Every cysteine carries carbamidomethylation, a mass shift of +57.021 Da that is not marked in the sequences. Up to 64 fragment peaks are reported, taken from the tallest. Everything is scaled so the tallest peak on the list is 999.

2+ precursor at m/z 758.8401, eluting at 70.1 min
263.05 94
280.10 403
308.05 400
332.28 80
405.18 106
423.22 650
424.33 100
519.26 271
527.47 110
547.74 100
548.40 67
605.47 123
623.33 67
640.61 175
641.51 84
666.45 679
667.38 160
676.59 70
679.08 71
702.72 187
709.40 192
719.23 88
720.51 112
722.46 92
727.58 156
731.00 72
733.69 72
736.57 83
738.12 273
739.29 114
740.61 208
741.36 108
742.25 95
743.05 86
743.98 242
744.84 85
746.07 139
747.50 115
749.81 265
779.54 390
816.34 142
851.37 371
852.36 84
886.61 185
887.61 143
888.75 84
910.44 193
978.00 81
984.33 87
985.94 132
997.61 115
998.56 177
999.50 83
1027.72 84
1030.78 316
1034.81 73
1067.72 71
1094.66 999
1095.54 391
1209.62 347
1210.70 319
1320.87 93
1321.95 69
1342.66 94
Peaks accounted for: 519.26 = y4 | 666.45 = y5 +F | 779.54 = y6 +I | 910.44 = y7 +M | 997.61 = y8 +S | 1094.66 = y9 +P | 547.74 = y9^2 | 1209.62 = y10 +D | 605.47 = y10^2 | 679.08 = y11^2 +F | 308.05 = b2 +CF | 423.22 = b3 +D | 738.12 = b6 +PSM | 851.37 = b7 +I | 998.56 = b8 +F | 1342.66 = b11 +CAI | 405.18 = b3-H2O | 280.10 = a2 | 749.81 = precursor-H2O^2 | 424.33 = b3 iso1 | 667.38 = y5 iso1 | 739.29 = b6 iso1 | 852.36 = b7 iso1 | 999.50 = b8 iso1 | 1095.54 = y9 iso1 | 1210.70 = y10 iso1
Proposed peptides:
#1 CFDPSMIFCAIR | 99%
Mods: only the fixed ones
Elemental formula: C66H101N17O18S3
Calculated mass: 1515.6673 Da
Precursor mass error: -1.1 ppm
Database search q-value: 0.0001
Protein's organism: Trypanosoma brucei
Precursor neutral mass: 1515.666 Da

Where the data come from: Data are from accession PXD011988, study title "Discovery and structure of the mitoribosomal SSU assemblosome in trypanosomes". Source species: Trypanosoma brucei brucei TREU927. Reduction (TCEP), alkylation (iodoacetamide), Lys-C and trypsin digestion, Sep-Pak tC18 cleanup; LC-MS/MS on LTQ Orbitrap Elite, 120,000 resolution MS1, ion trap fragmentation. Recorded for this sample: strain: TREU927; material: affinity-purified mitoribosomal small subunit assembly intermediate. The sample was digested using trypsin. The spectra were recorded on LTQ Orbitrap Elite. Fragment m/z values are accurate only to about 0.5.